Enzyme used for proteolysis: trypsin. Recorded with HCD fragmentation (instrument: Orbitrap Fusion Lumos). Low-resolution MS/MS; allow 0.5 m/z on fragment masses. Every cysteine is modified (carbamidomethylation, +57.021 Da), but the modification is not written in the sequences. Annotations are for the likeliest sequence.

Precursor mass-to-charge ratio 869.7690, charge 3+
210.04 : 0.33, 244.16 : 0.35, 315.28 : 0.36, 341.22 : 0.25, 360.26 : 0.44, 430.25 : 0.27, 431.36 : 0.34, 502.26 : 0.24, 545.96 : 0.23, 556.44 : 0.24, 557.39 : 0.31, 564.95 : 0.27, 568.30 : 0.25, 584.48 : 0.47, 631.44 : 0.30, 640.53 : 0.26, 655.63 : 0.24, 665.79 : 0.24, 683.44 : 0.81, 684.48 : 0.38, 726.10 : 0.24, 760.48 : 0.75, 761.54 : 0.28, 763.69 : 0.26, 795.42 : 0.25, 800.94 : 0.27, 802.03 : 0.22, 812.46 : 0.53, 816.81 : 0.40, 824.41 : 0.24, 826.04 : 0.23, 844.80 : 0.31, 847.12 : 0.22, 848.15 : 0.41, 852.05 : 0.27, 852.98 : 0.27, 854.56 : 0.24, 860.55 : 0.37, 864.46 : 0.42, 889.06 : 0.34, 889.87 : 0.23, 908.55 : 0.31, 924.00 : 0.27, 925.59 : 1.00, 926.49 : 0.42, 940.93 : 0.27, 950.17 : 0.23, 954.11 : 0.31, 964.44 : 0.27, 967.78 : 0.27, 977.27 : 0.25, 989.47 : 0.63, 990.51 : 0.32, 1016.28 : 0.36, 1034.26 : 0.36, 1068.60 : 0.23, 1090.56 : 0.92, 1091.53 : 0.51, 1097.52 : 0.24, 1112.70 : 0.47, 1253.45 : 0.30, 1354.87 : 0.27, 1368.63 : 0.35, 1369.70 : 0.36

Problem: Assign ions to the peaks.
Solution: {"b3-NH3": 341.22, "y4": 360.26, "y5": 431.36, "y6": 502.26, "y11^2": 545.96, "b9^2 or a5": 556.44, "b5": 584.48, "y7": 631.44, "b6": 683.44, "b6 iso1": 684.48, "y8": 760.48, "y8 iso1": 761.54, "b7-NH3": 795.42, "b13-H2O^2": 800.94, "b7": 812.46, "b14^2": 860.55, "b8-NH3": 908.55, "b8": 925.59, "b8 iso1": 926.49, "y10": 989.47, "y10 iso1": 990.51, "y11": 1090.56, "y11 iso1": 1091.53, "b11": 1354.87, "y13": 1368.63, "y13 iso1": 1369.70}

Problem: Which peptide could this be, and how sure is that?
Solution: KNDLLVEIWQDYTTQEEAAAAAK - 0.99

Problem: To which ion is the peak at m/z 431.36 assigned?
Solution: The peak at m/z 431.36 is the ion y5, which here means the last 5 residues (AAAAK), charge 1+.